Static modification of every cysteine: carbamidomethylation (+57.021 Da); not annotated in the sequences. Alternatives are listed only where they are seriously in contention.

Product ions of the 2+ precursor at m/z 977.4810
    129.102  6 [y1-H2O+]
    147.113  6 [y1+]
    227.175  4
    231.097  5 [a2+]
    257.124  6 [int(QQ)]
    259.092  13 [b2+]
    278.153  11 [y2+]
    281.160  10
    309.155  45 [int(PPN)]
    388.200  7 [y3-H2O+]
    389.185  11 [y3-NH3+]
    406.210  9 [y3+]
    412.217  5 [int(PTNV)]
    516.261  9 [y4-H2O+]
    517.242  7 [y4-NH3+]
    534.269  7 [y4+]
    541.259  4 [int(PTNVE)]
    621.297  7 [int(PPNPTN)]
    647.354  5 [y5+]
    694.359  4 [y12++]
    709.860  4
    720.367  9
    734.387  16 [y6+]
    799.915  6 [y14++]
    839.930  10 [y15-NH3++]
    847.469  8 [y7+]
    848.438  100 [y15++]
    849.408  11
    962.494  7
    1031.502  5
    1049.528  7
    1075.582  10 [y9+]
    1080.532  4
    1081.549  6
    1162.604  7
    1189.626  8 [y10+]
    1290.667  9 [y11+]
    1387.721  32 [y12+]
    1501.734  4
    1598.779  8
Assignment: EEPPNPTNVEISLQQMK (secure)
Molecular formula: C83H136N22O30S
Calculated monoisotopic mass: 1952.9513 Da
Matched intensity: 81%
From protein: Tropomodulin-2 (TMOD2, Q9NZR1)
Neutral mass: 1952.947 Da
Order not fixed by the main ion series: P4-N5, V9-E10

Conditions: The material is from Homo sapiens. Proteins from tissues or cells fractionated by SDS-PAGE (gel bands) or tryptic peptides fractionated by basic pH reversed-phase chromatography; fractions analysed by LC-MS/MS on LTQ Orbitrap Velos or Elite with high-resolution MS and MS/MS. Conditions of this sample: clinical group: histologically normal; time: adult; material: spinal cord; extract: basic reversed-phase peptide fractionation; method: basic reversed-phase fractionation, LTQ Orbitrap Elite; fraction: 05. Fragmentation was carried out by HCD.